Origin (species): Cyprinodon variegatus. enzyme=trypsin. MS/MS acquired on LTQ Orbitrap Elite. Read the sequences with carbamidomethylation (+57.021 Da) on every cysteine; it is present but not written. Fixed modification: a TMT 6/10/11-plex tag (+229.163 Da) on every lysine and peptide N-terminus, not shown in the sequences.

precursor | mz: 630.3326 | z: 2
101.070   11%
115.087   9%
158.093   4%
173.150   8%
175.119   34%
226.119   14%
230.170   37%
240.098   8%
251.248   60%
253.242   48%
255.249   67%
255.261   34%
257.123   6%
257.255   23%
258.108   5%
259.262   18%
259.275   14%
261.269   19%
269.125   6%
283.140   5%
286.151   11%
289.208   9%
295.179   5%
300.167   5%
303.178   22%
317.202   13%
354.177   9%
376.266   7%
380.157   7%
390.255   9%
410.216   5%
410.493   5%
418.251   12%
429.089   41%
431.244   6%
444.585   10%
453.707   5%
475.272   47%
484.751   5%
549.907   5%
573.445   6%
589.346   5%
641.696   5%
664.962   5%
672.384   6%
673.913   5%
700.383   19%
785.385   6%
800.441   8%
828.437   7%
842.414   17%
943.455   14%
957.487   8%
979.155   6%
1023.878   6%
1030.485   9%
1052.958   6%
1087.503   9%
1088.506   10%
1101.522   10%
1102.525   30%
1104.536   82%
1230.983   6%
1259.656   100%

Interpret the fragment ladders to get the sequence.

The neutral mass of the precursor (m/z 630.3326, 2+) is 1258.651 Da.

Stepping through the y ions from the C-terminus, beginning from water plus a proton (19.018):
y1 175.119: +156.101 = R
y2 303.178: +128.059 = Q
y? 785.385: +482.207 = a gap, left open
y? 842.414: +57.029 = G
y? 943.455: +101.041 = T
Interval from the last y ion to the full peptide (MH+): 316.20 = S with the terminal +229.16

b ions read from the N-terminal end; the starting point is a proton (1.007):
b1 317.202: +316.195 = S with the terminal +229.16
b2 418.251: +101.049 = T
b3 475.272: +57.021 = G
b5 700.383: +225.111 = a gap that may be P + Q (this step gives no order)
b6 828.437: +128.054 = Q
b7 957.487: +129.050 = E
Delta (MH+ - H2O - last b): 284.16 = a gap that may be Q + R (this step gives no order)

What the steps support is STG<225.111>QEQR; they leave the rest open.

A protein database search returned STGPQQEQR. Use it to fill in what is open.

- PQ: calculated 225.111, observed 225.111
The whole peptide comes to 1258.647 Da, against 1258.651 measured.

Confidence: confident, 99%
Matched peaks: 175.119 is y1, 303.178 is y2, 785.385 is y6, 842.414 is y7, 943.455 is y8, 317.202 is b1, 418.251 is b2, 475.272 is b3, 700.383 is b5, 828.437 is b6, 957.487 is b7, 158.093 is y1-17, 286.151 is y2-17, 289.208 is a1, 390.255 is a2, 672.384 is a5, 1259.656 is precursor, 283.140 is internal GPQ, 354.177 is internal PQQ, 101.070 is Q immonium, 230.170 is tag ion